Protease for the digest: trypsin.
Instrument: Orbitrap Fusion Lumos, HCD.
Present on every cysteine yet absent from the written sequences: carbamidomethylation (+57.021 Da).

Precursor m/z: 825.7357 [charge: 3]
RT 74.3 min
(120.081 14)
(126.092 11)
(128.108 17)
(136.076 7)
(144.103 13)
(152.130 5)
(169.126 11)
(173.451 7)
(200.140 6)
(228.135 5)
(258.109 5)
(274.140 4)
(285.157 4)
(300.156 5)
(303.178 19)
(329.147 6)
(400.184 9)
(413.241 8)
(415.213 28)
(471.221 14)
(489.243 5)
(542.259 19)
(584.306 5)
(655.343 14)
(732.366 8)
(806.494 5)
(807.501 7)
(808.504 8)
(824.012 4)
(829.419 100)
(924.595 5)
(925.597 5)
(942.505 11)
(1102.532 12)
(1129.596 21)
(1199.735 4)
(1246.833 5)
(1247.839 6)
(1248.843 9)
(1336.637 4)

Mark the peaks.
[(303.178, "y2"), (489.243, "y4"), (732.366, "y7"), (829.419, "y8"), (415.213, "y8++"), (942.505, "y9"), (1102.532, "y10"), (1336.637, "y12"), (258.109, "b3"), (329.147, "b4"), (400.184, "b5"), (471.221, "b6"), (542.259, "b7"), (655.343, "b8"), (285.157, "int(AAAA)"), (300.156, "int(IGE)"), (120.081, "Imm-F")]

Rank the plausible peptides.
- AADAAAAIGEGLQSFCIPGSVADQR [99%]

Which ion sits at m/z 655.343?
m/z 655.343, ion b8, the first 8 residues (AADAAAAI), charge 1+.

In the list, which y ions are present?
y2, y4, y7, y8, y9, y10 and y12.